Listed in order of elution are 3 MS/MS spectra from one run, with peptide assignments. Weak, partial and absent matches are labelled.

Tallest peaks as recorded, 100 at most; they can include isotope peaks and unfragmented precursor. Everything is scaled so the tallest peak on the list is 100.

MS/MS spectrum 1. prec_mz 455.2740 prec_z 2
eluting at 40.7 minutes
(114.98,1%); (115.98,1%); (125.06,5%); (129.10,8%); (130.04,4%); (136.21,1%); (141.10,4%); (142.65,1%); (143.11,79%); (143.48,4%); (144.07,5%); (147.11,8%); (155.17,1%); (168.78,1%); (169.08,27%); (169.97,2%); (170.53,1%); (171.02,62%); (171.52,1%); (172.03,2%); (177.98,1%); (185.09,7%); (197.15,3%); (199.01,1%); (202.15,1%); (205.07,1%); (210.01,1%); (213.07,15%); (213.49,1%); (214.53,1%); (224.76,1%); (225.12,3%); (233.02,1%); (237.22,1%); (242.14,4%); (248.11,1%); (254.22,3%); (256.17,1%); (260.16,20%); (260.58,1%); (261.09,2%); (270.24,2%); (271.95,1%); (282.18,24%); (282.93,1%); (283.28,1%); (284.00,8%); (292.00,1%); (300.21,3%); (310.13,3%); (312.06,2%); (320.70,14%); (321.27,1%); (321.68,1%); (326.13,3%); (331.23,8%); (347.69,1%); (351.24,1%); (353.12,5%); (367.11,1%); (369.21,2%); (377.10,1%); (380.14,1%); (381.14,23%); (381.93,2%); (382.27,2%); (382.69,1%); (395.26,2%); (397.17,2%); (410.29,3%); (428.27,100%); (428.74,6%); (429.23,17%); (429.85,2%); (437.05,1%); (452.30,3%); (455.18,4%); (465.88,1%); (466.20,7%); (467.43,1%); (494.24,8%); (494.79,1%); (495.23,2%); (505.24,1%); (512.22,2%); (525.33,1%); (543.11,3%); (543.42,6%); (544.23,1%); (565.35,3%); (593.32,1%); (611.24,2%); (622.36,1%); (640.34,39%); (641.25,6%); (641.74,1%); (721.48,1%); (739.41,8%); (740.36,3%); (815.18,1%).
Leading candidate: AVVPDPALK
Confidence: almost certain, 99%
Could also be: none
Mass error: +0.4 ppm | Explained intensity: 57% | Residues the ladder does not order: A1-V2
Matched peaks:
129.10  y1-H2O
143.11  a2
147.11  y1
171.02  b2
260.16  y2
270.24  b3
320.70  y6 2+
331.23  y3
410.29  y4-H2O
428.27  y4
543.42  y5
544.23  y5 isotope
640.34  y6
641.25  y6 isotope
739.41  y7
740.36  y7 isotope

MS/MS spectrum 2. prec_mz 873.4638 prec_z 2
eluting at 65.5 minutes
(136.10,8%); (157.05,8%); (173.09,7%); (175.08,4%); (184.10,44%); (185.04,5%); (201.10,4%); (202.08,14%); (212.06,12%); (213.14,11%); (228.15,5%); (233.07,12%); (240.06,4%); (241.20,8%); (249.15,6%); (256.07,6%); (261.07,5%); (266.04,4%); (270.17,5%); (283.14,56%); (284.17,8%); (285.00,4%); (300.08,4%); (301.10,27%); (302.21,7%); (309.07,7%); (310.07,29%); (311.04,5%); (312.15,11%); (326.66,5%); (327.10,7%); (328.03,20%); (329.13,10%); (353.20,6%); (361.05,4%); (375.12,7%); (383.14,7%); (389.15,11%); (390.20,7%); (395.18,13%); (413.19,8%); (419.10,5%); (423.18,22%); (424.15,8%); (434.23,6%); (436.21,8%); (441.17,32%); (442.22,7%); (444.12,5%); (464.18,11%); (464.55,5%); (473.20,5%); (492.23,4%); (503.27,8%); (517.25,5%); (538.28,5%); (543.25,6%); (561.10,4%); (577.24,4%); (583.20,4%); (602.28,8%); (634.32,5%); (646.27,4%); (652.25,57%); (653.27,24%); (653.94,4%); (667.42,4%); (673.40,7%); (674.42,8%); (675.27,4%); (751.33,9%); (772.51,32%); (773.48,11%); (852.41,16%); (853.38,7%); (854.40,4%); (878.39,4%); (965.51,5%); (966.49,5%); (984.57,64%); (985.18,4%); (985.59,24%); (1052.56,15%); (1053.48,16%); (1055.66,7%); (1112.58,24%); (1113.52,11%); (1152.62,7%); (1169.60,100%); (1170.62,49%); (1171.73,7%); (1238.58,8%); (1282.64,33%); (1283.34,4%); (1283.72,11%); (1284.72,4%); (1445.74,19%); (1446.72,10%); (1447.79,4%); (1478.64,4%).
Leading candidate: [Carbamidomethyl]-GSVYIGGAPDVAVLTGGR
Confidence: more likely than not, 75%
Could also be: none
Matched peaks:
136.10  Y immonium
157.05  y1-H2O
175.08  y1
184.10  b2-H2O
202.08  b2
283.14  b3-H2O
301.10  b3
390.20  y4
436.21  a4
464.18  b4
503.27  y5
577.24  b5
602.28  y6
634.32  b6
772.51  y8
773.48  y8 isotope
984.57  y10
1055.66  y11
1112.58  y12
1113.52  y12 isotope
1152.62  y13-NH3
1169.60  y13
1170.62  y13 isotope
1282.64  y14
1445.74  y15
1446.72  y15 isotope

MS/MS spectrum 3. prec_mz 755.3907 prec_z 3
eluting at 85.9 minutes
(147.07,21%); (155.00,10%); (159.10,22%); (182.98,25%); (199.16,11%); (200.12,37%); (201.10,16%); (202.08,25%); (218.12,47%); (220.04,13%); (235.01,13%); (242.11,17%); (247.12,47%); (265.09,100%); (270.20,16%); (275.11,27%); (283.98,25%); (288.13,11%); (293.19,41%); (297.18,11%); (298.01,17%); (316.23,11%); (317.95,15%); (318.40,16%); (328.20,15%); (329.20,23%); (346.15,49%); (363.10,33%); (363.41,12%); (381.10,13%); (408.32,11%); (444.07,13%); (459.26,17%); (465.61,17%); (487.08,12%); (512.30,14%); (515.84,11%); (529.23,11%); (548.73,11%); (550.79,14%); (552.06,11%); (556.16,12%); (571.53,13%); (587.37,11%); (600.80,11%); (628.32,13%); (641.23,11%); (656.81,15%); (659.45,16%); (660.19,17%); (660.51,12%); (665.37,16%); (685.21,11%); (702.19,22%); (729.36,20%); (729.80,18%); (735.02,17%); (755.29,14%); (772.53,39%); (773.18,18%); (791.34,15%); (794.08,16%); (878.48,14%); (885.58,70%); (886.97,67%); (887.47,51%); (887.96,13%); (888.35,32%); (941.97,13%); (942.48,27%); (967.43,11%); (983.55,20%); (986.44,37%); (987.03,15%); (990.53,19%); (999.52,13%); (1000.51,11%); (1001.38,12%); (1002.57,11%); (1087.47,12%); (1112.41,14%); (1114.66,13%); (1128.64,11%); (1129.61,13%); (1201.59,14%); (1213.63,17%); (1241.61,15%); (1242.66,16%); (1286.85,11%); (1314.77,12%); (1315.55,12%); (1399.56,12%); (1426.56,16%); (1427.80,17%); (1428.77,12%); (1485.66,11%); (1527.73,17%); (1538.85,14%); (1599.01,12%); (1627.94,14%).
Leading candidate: EYAQWEEATRN[Deamidated]LLSLLQAK
Confidence: almost certain, 98%
Could also be: none
Mass error: +0.8 ppm | Explained intensity: 36% | Residues the ladder does not order: E1-Y2, A3-Q4, A8-N11, S14-L15
Matched peaks:
147.07  y1
159.10  W immonium
200.12  y2-H2O
218.12  y2
265.09  a2
275.11  b2-H2O
293.19  b2
328.20  y3-H2O
329.20  y3-NH3
346.15  y3
459.26  y4
659.45  y6
665.37  y12 2+
729.36  y13 2+
772.53  y7
794.08  y14 2+
885.58  y8
886.97  y15 2+
983.55  y9-NH3
986.44  y17 2+

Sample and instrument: Protease for the digest: trypsin. Dissociation method: HCD. Fragment masses are of low resolution, good to about 0.5 m/z.